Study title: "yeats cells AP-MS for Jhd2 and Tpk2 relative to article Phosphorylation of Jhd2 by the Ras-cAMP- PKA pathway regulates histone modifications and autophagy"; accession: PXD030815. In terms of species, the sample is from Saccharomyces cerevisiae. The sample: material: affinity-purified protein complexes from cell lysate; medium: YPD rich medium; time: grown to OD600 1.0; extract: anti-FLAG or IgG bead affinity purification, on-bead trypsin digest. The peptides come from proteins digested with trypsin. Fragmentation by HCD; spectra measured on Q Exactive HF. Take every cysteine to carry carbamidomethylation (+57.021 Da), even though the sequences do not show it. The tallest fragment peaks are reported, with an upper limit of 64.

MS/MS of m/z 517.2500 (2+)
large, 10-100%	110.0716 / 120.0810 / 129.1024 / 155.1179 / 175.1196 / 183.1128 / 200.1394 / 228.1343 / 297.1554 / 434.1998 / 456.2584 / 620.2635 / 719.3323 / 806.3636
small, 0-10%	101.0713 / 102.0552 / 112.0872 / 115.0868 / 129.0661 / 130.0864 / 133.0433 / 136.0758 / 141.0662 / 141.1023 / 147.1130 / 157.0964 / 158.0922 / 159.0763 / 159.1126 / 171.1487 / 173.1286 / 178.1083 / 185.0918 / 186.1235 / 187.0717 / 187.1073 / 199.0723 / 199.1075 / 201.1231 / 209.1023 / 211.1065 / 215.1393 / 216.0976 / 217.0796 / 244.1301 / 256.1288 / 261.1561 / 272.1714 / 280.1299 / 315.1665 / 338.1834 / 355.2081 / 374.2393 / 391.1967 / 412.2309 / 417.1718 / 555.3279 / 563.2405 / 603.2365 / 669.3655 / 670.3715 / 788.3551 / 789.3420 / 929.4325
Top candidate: NISVGESGDR
Posterior probability: 0.99
Not ruled out: none found
Monoisotopic mass: 1032.4836 Da
Intensity explained: 70%
Bonds covered: 6 of 9
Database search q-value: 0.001
Measured neutral mass: 1032.485 Da
Matched peaks: a2 (200.14); y8 (806.36); y6 (620.26); b2 (228.13); int(VG-CO) (129.10); y1 (175.12); int(IS-H2O) (183.11); y7 (719.33); y4 (434.20); b3-H2O (297.16); immonium E (102.06); y1-NH3 (158.09); b3 (315.17); int(SV-CO) (159.11); int(GE-CO) (159.08); b2-NH3 (211.11); int(IS) (201.12); int(VG) (157.10); y4-NH3 (417.17); int(SV) (187.11); y5 (563.24); int(GE) (187.07); y6-NH3 (603.24); y8-H2O (788.36); immonium R-NH3 (112.09); int(IS-CO) (173.13); int(SVG) (244.13); y8-NH3 (789.34)